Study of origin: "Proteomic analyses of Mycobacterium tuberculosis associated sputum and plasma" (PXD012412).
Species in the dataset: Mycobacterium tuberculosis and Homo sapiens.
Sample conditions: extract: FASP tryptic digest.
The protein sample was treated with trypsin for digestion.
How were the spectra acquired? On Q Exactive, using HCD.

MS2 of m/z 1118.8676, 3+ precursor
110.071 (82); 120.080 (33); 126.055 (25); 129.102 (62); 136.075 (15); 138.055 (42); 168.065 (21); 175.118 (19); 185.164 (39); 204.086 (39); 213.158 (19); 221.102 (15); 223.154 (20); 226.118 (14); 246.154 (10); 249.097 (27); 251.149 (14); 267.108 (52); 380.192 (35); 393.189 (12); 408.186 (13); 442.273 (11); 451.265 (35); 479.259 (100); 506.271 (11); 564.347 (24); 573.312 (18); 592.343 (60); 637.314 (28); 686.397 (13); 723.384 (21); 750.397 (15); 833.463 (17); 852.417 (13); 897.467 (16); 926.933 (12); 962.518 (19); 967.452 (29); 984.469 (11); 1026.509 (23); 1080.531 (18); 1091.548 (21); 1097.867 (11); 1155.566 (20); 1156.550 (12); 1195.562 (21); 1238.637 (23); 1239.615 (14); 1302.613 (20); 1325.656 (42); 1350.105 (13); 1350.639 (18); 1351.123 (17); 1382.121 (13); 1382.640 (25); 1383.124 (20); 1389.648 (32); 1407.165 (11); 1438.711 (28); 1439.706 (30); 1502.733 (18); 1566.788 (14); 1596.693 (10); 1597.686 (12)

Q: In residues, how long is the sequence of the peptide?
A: 28 residues long.

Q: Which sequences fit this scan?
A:
* VIEHIMEDLDTNADKQLSFEEFIMLM(ox)AR (confidence 0.99)

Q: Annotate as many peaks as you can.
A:
imm(H): 110.07
imm(F): 120.08
y1: 175.12
a2: 185.16
b2: 213.16
HI-CO internal: 223.15
y2: 246.15
EH-H2O internal: 249.10
HI internal: 251.15
EH internal: 267.11
IEH internal: 380.19
y3: 393.19
y4-CH4SO: 442.27
a4: 451.27
b4: 479.26
y4: 506.27
a5: 564.35
y5-CH4SO: 573.31
b5: 592.34
y5: 637.31
y6-CH4SO: 686.40
b6: 723.38
y6: 750.40
y7-CH4SO: 833.46
b7: 852.42
y7: 897.47
b16²⁺: 926.93
b8: 967.45
y8: 1026.51
b9: 1080.53
y9-CH4SO: 1091.55
y9: 1155.57
b20-NH3²⁺: 1156.55
b10: 1195.56
y10: 1302.61
y11-CH4SO: 1325.66
b23-H2O²⁺: 1350.64
b23-NH3²⁺: 1351.12
y23²⁺: 1382.12
y11: 1389.65
y12: 1502.73
y13-CH4SO: 1566.79
b14: 1596.69
b14 M+1: 1597.69

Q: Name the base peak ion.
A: m/z: 479.259 | Ion: b4 | Description: the first 4 residues (VIEH), charge 1+

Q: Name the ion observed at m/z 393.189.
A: You are looking at y3 at m/z 393.189, which corresponds to the last 3 residues (MAR), charge 1+.

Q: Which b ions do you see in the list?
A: b2, b4, b5, b6, b7, b8, b9, b10, b14 and b16.

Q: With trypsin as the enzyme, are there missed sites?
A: Yes, 1; the enzyme did not cut after K15.